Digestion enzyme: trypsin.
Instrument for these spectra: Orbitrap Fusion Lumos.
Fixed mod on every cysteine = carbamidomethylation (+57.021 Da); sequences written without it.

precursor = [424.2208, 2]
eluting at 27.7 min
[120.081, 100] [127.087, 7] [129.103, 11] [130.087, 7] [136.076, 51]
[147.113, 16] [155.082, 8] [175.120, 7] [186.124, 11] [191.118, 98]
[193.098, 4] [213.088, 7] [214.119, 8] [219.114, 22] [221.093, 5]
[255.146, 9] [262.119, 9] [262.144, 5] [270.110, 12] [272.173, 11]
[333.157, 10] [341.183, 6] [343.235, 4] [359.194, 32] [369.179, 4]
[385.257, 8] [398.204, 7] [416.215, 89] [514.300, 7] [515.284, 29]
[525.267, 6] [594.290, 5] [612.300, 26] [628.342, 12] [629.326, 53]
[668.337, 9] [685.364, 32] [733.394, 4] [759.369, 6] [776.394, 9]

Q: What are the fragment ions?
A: 147.113 y1 +K | 262.144 y2 +D | 359.194 y3 +P | 416.215 y4 +G | 515.284 y5 +V | 629.326 y6 +N | 776.394 y7 +F | 219.114 b2 +AF | 333.157 b3 +N | 129.103 y1-H2O | 130.087 y1-NH3 | 341.183 y3-H2O | 398.204 y4-H2O | 612.300 y6-NH3 | 759.369 y7-NH3 | 191.118 a2 | 127.087 GP-CO internal | 155.082 GP internal | 186.124 NV-CO internal | 213.088 PD internal | 214.119 NV internal | 262.119 FN internal | 270.110 GPD internal | 369.179 VGPD internal | 120.081 imm F

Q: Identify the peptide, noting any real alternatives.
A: AFNVGPDK 0.99

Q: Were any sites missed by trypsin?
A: Missed sites: 0.

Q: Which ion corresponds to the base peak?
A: m/z 120.081 represents imm F, namely the immonium ion of phenylalanine.